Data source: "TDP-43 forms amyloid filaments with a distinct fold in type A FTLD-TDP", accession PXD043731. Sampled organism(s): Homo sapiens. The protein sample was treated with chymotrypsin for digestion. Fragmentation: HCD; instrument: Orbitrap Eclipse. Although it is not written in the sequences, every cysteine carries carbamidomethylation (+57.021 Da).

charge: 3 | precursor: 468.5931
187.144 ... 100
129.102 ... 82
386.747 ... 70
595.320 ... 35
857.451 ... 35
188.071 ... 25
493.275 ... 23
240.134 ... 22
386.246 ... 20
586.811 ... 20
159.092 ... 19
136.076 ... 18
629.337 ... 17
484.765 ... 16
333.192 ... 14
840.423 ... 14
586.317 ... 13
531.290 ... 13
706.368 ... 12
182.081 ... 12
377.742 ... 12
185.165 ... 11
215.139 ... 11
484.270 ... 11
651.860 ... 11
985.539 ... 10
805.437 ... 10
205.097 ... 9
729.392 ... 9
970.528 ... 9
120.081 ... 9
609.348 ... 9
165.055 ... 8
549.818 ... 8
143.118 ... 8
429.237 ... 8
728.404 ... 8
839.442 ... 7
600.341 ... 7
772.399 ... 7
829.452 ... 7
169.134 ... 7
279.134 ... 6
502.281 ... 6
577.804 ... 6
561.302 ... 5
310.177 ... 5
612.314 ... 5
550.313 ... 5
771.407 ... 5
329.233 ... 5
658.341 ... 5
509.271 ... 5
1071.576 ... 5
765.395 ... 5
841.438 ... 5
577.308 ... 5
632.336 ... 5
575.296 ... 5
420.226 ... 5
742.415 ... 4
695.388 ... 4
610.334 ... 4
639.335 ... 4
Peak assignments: 205.097 [y1]; 333.192 [y2]; 561.302 [y4]; 531.290 [y8^2]; 595.320 [y9^2]; 651.860 [y10^2]; 215.139 [b2]; 600.341 [b5]; 1071.576 [b9]; 586.317 [y9-18^2]; 586.811 [y9-17^2]; 187.144 [a2]; 159.092 [immonium W]
Potential peptides:
* TLQTRKDVEKW: 99%
Modified residues: none; Molecular formula: C62H102N18O19; Theoretical neutral mass: 1402.7569 Da; Mass error: +0.4 ppm; Share of listed intensity explained: 30%; Cleavages seen: 7 of 10; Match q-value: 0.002; From protein: Leucine--tRNA ligase, mitochondrial (LARS2, Q15031); Residues: 52-62; Order not fixed by the main ion series: T4-R5, K6-D7, V8-E9